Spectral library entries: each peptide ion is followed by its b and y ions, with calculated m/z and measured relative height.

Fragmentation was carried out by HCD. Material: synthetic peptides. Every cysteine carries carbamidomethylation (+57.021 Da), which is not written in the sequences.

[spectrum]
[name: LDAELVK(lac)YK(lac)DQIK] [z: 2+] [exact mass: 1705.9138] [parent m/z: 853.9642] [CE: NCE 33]
# peak_mz	abundance	Ion
147.113	180	y1
229.118	598	b2
260.197	77	y2
300.155	409	b3
388.255	115	y3
429.198	622	b4
503.282	378	y4
533.793	37	y7^2
542.282	151	b5
641.350	32	b6
703.398	370	y5
704.390	175	y10^2
841.467	27	b7
866.462	806	y6
1066.578	1000	y7
1165.646	563	y8
1278.730	247	y9
1407.773	70	y10
1478.810	50	y11
1593.837	34	y12

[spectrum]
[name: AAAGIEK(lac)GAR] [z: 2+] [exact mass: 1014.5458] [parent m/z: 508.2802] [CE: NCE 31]
# peak_mz	abundance	Ion
143.081	324	b2
175.119	1000	y1
214.119	154	b3
246.156	63	y2
271.140	137	b4
303.178	98	y3
316.672	25	y5^2
373.214	76	y6^2
385.706	14	b8^2
401.725	21	y7^2
437.243	90	y8^2
472.762	39	y9^2
503.294	169	y4
632.336	481	y5
745.420	168	y6
802.442	491	y7
873.479	153	y8
944.516	34	y9

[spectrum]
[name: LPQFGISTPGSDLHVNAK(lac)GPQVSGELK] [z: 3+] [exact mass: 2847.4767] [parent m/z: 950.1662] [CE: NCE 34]
# peak_mz	abundance	Ion
147.113	303	y1
211.144	266	b2
260.197	415	y2
339.203	346	b3
446.261	191	y4
486.271	177	b4
533.293	684	y5
543.293	378	b5
632.361	190	y6
656.377	213	b6
725.870	118	b14^2
768.412	116	y14^2
824.954	124	y15^2
844.456	69	b8
857.473	314	y8
914.494	1000	y9
954.495	64	y18^2
1003.021	698	y19^2
1045.039	80	b20^2
1053.545	141	y20^2
1097.061	319	y21^2
1114.610	353	y10
1153.603	107	y22^2
1182.114	224	y23^2
1185.647	331	y11
1200.589	151	b12
1255.648	228	y24^2
1299.690	808	y12
1313.674	128	b13
1319.677	75	y25^2
1398.759	399	y13
1450.733	84	b14
1535.818	132	y14

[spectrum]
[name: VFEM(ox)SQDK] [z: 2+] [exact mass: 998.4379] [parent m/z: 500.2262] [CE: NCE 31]
# peak_mz	abundance	Ion
147.113	658	y1
247.144	395	b2
262.140	239	y2
376.187	83	b3
390.198	69	y3
450.692	557	y7^2
477.230	382	y4
523.222	49	b4
610.254	6	b5
624.266	342	y5
753.308	1000	y6
853.340	29	b7
900.377	665	y7